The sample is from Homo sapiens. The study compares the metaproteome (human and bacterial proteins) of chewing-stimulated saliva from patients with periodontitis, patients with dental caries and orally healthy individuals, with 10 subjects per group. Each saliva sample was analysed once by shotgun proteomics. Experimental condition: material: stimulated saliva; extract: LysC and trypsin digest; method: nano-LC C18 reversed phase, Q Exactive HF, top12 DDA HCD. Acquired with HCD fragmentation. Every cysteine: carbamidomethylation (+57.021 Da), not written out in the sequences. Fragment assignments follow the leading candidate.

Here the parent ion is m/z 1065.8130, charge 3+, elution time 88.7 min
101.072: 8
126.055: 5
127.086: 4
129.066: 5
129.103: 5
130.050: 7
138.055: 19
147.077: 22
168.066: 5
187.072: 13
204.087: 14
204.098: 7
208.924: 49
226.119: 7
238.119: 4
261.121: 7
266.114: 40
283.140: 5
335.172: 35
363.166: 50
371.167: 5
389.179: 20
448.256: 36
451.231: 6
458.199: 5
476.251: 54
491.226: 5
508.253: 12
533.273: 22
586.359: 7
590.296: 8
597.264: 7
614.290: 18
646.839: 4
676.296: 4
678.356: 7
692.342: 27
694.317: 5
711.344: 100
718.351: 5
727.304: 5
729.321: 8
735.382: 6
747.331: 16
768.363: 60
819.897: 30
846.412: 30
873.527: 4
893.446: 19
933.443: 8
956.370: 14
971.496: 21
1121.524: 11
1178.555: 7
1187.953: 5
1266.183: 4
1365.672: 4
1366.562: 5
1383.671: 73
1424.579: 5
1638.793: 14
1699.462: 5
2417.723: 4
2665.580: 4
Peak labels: y1 +Q (147.077), y2 +G (204.098), y3 +G (261.121), y4 +Q (389.179), y6 +PQ (614.290), y7 +P (711.344), y8 +G (768.363), y12 (1178.555), b3 +[Gln->pyro-Glu]-QGP (266.114), b4 +P (363.166), b5 +L (476.251), b6 +G (533.273), b7 +G (590.296), b8 +Q (718.351), b9 +Q (846.412), b10 +S (933.443), y1-H2O (129.066), y1-NH3 (130.050), y2-NH3 (187.072), y4-H2O (371.167), y6-NH3 (597.264), y7-NH3 (694.317), a3 (238.119), a4 (335.172), a5 (448.256), internal QP (226.119), internal GPQ (283.140), internal PPQQ (451.231), internal PQQGP (508.253), imm. Q (101.072)
Top candidate: [Gln->pyro-Glu]-QGPPLGGQQSQPSAGDGNQDDGPQQGPPQQGGQ
Certainty: highly likely
Other possibilities: none in contention
Calculated mass: 3194.3885 Da; Bond coverage: 16 of 32; Residues the ladder does not order: Q1-P3, Q11-D21, G22-Q25, P28-Q29